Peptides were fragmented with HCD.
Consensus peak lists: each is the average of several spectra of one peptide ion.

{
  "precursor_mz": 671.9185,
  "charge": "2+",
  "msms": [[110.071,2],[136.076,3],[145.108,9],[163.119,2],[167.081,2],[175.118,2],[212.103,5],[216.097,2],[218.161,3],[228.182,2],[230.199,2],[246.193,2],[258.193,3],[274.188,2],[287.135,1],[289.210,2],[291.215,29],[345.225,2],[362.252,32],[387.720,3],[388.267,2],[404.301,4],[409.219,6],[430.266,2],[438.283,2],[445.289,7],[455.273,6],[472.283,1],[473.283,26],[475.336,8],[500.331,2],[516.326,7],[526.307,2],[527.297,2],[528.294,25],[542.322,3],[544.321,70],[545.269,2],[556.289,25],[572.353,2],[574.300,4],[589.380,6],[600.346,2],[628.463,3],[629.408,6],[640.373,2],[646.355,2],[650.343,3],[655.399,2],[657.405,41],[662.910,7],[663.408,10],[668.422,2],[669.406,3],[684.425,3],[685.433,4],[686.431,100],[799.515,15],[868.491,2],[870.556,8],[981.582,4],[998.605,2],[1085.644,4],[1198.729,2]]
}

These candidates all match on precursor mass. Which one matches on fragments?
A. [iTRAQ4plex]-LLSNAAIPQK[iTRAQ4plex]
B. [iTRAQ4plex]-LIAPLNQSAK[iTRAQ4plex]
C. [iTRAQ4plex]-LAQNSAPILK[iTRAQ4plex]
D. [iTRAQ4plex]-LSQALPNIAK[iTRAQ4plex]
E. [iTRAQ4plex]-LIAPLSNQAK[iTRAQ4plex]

Option D.

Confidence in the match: 99%
Ions assigned: y5+ at 686.431; b4+ at 544.321; b5+ at 657.405; y2+ at 362.252; y1+ at 291.215; b3+ at 473.283; y6+ at 799.515; precursor-NH3++ at 663.408; cleaved tag at 145.108; y3+ at 475.336; y7+ at 870.556; a3+ at 445.289; a4+ at 516.326; precursor-H2O++ at 662.910; y4+ at 589.380; a5+ at 629.408; b3-H2O+ at 455.273; internal-PN at 212.103; y9+ at 1085.644; b8+ at 981.582; b1+ at 258.193; y5-NH3+ at 669.406; b4-H2O+ at 526.307; b4-NH3+ at 527.297; y4-NH3+ at 572.353; b2+ at 345.225; y8+ at 998.605; a1+ at 230.199; internal-SQ at 216.097; b5-NH3+ at 640.373; y1-NH3+ at 274.188; internal-SQA at 287.135